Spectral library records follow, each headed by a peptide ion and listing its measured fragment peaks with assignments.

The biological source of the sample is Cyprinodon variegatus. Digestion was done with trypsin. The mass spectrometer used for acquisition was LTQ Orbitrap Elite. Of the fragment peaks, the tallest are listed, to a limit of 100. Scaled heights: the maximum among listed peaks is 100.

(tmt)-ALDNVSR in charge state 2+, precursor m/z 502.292
110.072 / 2
112.087 / 6 imm R-17
115.087 / 3
116.071 / 6
134.077 / 4
136.076 / 3
141.103 / 4
158.093 / 16 y1-17
173.150 / 6
175.119 / 53 y1
185.092 / 3
186.124 / 8
186.154 / 5
187.144 / 3
188.160 / 6
198.088 / 3
211.144 / 2
215.140 / 3
216.098 / 3
220.130 / 2
230.077 / 4
230.170 / 45 tag ion
244.141 / 2 y2-18
245.125 / 18 y2-17
251.248 / 77
253.242 / 67
255.249 / 100
255.261 / 58
257.256 / 41
257.268 / 30
258.155 / 2
259.141 / 2
259.188 / 3
259.275 / 25
261.260 / 2
262.151 / 9 y2
263.959 / 2
273.213 / 10 a1
281.126 / 3
299.136 / 4
300.206 / 2
301.208 / 15 b1
321.055 / 2
322.688 / 2
326.183 / 2
329.240 / 2
331.219 / 3
343.161 / 9 internal LDN
345.197 / 3
358.135 / 2
359.214 / 4
361.220 / 3 y3
375.198 / 2
376.277 / 10
386.297 / 2 a2
414.291 / 11 b2
428.236 / 2
446.246 / 13
451.157 / 18
458.237 / 5 y4-17
472.007 / 2
473.257 / 4
475.263 / 41 y4
477.324 / 5
493.285 / 4 precursor-18^2+
517.066 / 2
529.319 / 56 b3
544.295 / 6
548.102 / 2
548.315 / 7
570.287 / 2
572.360 / 3
573.264 / 3 y5-17
574.376 / 15
576.631 / 2
590.289 / 6 y5
601.314 / 11
615.367 / 7 a4
618.606 / 2
628.386 / 5
643.362 / 64 b4
656.378 / 4
677.357 / 4
686.352 / 3 y6-17
686.402 / 4
703.374 / 7 y6
714.434 / 4 a5
742.432 / 5 b5
773.416 / 5
774.414 / 12
813.424 / 3
823.465 / 3
828.427 / 3
829.425 / 7
830.443 / 4
831.438 / 12
845.450 / 11
846.452 / 27
848.457 / 70
1003.574 / 70 precursor
Posterior probability: 0.99

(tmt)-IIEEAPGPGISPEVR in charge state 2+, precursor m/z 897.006
104.275 / 4
113.084 / 4
116.927 / 4
134.284 / 6
138.661 / 4
151.513 / 4
155.081 / 7
159.092 / 6
164.436 / 4
167.307 / 4
173.149 / 7
175.119 / 29 y1
175.144 / 8
186.153 / 7
188.160 / 5
194.076 / 4
199.108 / 4
201.123 / 7
212.103 / 4 internal GPG
223.144 / 4
227.103 / 13
228.098 / 6
230.170 / 100 tag ion
248.050 / 4
251.247 / 55
255.248 / 69
255.261 / 45
257.161 / 10 y2-17
257.255 / 22
257.268 / 23
260.989 / 4
261.269 / 14
262.497 / 4
270.711 / 6
272.788 / 4
274.188 / 19 y2
276.192 / 5
284.548 / 3
287.596 / 4
309.155 / 13 internal PGPG
315.177 / 8
315.259 / 42 a1
342.272 / 7
343.255 / 53 b1
346.475 / 4
356.785 / 4
394.244 / 10
401.160 / 6
422.240 / 8 internal PGPGI
428.343 / 6 a2
428.675 / 4
429.088 / 36
441.396 / 5
445.721 / 23
447.256 / 13
449.035 / 4
449.211 / 4
456.338 / 30 b2
466.361 / 5
483.255 / 17 y4-17
491.259 / 7
500.283 / 6 y4
509.271 / 12 internal PGPGIS
557.382 / 8 a3
570.282 / 4
578.183 / 5
585.380 / 27 b3
633.335 / 7
686.428 / 9 a4
690.355 / 14
714.424 / 64 b4
757.469 / 7 a5
769.051 / 5
777.388 / 27
785.461 / 35 b5
797.208 / 7
862.870 / 5
890.466 / 12
912.084 / 7
939.527 / 7 b7
984.621 / 7
991.512 / 10 y10-17
1008.549 / 53 y10
1010.542 / 6
1041.315 / 6
1079.579 / 20 y11
1179.821 / 6
1200.925 / 6
1208.623 / 10 y12
1337.654 / 12
1338.675 / 7
1425.274 / 7
1444.589 / 7
1450.735 / 27
1562.344 / 8
1563.818 / 9
1621.848 / 8
1633.030 / 10
1636.849 / 18
1637.872 / 52
Posterior probability: 0.99

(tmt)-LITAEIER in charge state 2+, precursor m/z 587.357
101.071 / 3
102.055 / 13 imm E
112.087 / 6 imm R-17
115.086 / 4
116.070 / 7
120.081 / 10
136.076 / 5
154.061 / 2
155.082 / 3
158.092 / 12 y1-17
173.092 / 10
173.150 / 6
175.119 / 79 y1
175.156 / 3
176.107 / 3
186.153 / 7
188.160 / 5
197.128 / 3
201.087 / 5
215.139 / 11
221.128 / 17
221.662 / 2
226.119 / 5
227.103 / 5
227.175 / 3
228.134 / 4
229.167 / 2
230.170 / 90 tag ion
243.134 / 7
249.124 / 3
251.248 / 80
252.098 / 3
253.242 / 76
255.249 / 100
255.262 / 60
257.255 / 36
257.268 / 32
258.109 / 3
261.268 / 23
268.166 / 4 internal ITA-18
269.124 / 9
270.192 / 2
273.177 / 3
273.213 / 3
281.751 / 2
284.124 / 3 internal TAE-18
286.176 / 5 internal ITA
287.135 / 13 y2-17
299.171 / 2
302.134 / 14 internal TAE
304.162 / 7 y2
315.260 / 25 a1
326.183 / 3
343.210 / 3
343.254 / 31 b1
345.199 / 6
375.269 / 6
387.224 / 4
400.219 / 8 y3-17
415.221 / 9 internal ITAE
417.245 / 22 y3
428.343 / 5 a2
429.088 / 9
456.338 / 23 b2
480.264 / 6
508.261 / 14
513.359 / 3
539.377 / 7 b3-18
546.288 / 3 y4
557.385 / 28 b3
565.343 / 2
600.428 / 5 a4
607.327 / 14
610.414 / 4 b4-18
612.620 / 2
617.323 / 7 y5
628.423 / 38 b4
678.366 / 13
710.456 / 2
718.375 / 19 y6
728.355 / 3
729.472 / 13 a5
757.465 / 65 b5
778.387 / 6
791.212 / 3
831.458 / 29 y7
870.547 / 4 b6
925.444 / 4
944.535 / 11
957.526 / 3
973.550 / 3
1000.573 / 4
1001.553 / 6
1015.574 / 10
1016.574 / 32
1018.585 / 75
1052.620 / 3
1066.596 / 3
1163.812 / 3
1173.701 / 82 precursor
Posterior probability: 0.99

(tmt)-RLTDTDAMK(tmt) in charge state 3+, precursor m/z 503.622
102.055 / 3
104.053 / 7 imm M
110.071 / 7
116.071 / 3
120.081 / 8
149.045 / 3
158.128 / 3
159.077 / 3
161.092 / 4
167.056 / 9
171.077 / 3
173.149 / 3
175.119 / 7
177.102 / 3
186.153 / 3
189.087 / 9
193.639 / 7 b1^2+
199.072 / 3
204.134 / 3
206.660 / 3
217.082 / 7
222.157 / 3
230.170 / 35 tag ion
236.183 / 4
239.095 / 2
248.181 / 15
251.248 / 55
253.242 / 55
255.249 / 100
255.261 / 50
257.255 / 32
257.268 / 30
261.269 / 19
262.086 / 3
283.187 / 2
286.709 / 3
299.062 / 11
300.214 / 2
300.705 / 3 b3^2+
301.207 / 3
309.219 / 2
317.175 / 3
336.206 / 3
344.251 / 4
344.976 / 7
349.214 / 2 b4-18^2+
352.201 / 3
357.716 / 3
358.219 / 25 b4^2+
369.245 / 9
376.276 / 34 y1
386.271 / 3 b1
414.291 / 4
415.036 / 2
417.256 / 3
429.089 / 8
439.294 / 2
441.312 / 7
444.243 / 3
454.334 / 3
457.249 / 3 b6-18^2+
463.307 / 3
482.328 / 10 b2-17
507.316 / 23 y2
527.375 / 5
533.293 / 2
546.380 / 2
559.307 / 3
565.362 / 2
568.367 / 3
576.300 / 4
578.353 / 17 y3
583.376 / 7 b3-17
625.386 / 3
630.393 / 2
643.374 / 2
643.443 / 23
656.354 / 2
693.380 / 8 y4
698.404 / 15 b4-17
715.430 / 8 b4
788.481 / 6
794.431 / 4 y5
799.451 / 3 b5-17
859.513 / 18
870.448 / 2
913.484 / 3
914.476 / 12 b6-17
931.505 / 93 b6
985.513 / 3 b7-17
1002.536 / 10 b7
1057.758 / 2
1105.589 / 8
1151.594 / 2
1198.608 / 4
1200.601 / 3
1279.694 / 4
1351.725 / 9
1353.730 / 13
1508.847 / 11 precursor
Posterior probability: 0.99

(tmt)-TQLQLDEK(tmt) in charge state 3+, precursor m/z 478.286
101.070 / 16 imm Q
102.055 / 4 imm E
102.825 / 2
104.774 / 2
104.911 / 2
110.071 / 4
111.458 / 2
115.635 / 2
118.307 / 2
120.081 / 2
120.553 / 2
132.976 / 2
149.736 / 2
155.842 / 2
157.552 / 2
190.424 / 2
193.638 / 2
197.129 / 9
202.555 / 2
202.965 / 2
216.145 / 3
222.758 / 2
230.170 / 34 tag ion
233.171 / 2
247.197 / 3
251.248 / 27
253.242 / 35
254.363 / 2
255.249 / 43
255.262 / 17
257.255 / 20
257.268 / 16
261.268 / 10
273.176 / 4
293.312 / 2
303.223 / 5 a1
313.184 / 4
313.208 / 4
318.340 / 2
329.239 / 4
330.216 / 2
331.218 / 26 b1
344.775 / 2
348.245 / 17
376.276 / 29 y1
386.259 / 2
396.809 / 2
415.252 / 3
429.089 / 15
430.251 / 4
431.282 / 17 a2
433.295 / 3
441.266 / 3 b2-18
447.099 / 2
458.279 / 8
459.277 / 100 b2
465.486 / 2
487.309 / 5 y2-18
490.318 / 5
494.651 / 2
501.989 / 2
505.318 / 25 y2
544.366 / 12 a3
554.014 / 2
559.292 / 12
567.258 / 3
572.359 / 39 b3
573.965 / 3
589.388 / 7
603.002 / 3
619.058 / 3
620.344 / 35 y3
644.902 / 3
672.424 / 7 a4
677.555 / 3
700.419 / 15 b4
704.363 / 3
708.144 / 3
722.212 / 3
723.235 / 3
729.395 / 4
733.339 / 5
733.426 / 16 y4
800.417 / 4
813.512 / 3
837.948 / 3
1268.406 / 3
1282.300 / 4
1315.093 / 4
1323.291 / 4
1326.186 / 3
1331.942 / 4
Posterior probability: 0.99